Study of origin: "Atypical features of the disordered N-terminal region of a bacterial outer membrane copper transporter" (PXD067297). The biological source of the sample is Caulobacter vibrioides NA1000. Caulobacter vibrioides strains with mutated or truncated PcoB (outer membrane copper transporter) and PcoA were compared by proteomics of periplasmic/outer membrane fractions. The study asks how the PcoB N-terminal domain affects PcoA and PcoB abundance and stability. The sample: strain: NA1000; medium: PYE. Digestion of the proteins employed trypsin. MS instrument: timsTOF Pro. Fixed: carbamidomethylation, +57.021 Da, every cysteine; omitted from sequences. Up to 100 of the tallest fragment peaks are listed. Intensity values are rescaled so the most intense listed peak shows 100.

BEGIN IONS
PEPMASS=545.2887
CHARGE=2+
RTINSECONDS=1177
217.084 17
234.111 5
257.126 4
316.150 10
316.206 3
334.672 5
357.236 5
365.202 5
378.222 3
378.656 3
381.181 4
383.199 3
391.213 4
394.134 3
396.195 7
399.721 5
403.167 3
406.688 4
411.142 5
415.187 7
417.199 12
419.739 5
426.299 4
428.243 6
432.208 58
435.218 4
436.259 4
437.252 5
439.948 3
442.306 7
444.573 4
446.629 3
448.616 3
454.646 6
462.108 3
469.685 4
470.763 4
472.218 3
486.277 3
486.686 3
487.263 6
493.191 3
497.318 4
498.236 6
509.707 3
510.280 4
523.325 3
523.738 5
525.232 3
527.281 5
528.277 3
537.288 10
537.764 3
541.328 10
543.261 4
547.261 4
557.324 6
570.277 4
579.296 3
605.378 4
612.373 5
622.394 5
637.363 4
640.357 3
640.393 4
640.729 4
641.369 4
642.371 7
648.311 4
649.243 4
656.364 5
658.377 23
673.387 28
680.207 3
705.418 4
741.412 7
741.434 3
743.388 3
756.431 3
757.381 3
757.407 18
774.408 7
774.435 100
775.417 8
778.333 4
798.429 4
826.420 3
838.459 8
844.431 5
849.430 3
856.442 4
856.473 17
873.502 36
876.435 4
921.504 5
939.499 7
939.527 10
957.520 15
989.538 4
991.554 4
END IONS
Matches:
  TDVTKLPTTN (0.99)
PTMs: none; Formula: C46H80N12O18; Explained intensity: 51%; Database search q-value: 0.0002; From protein: TonB-dependent outer membrane receptor (CCNA_01738, A0A0H3C848); Position in protein: 665-674; Specificity: one end was not made by the enzyme
Matched peaks:
  774.44 y7
  432.21 y4
  873.50 y8
  673.39 y6
  658.38 b6
  757.41 y7-NH3
  856.47 b8
  217.08 b2
  957.52 b9
  417.20 b4
  316.15 b3
  838.46 b8-H2O
  415.19 y4-NH3
  656.36 y6-NH3
  419.74 b8-H2O++
  527.28 b5-H2O
  437.25 y8++
  234.11 y2
  378.22 b7++
  756.43 y7-H2O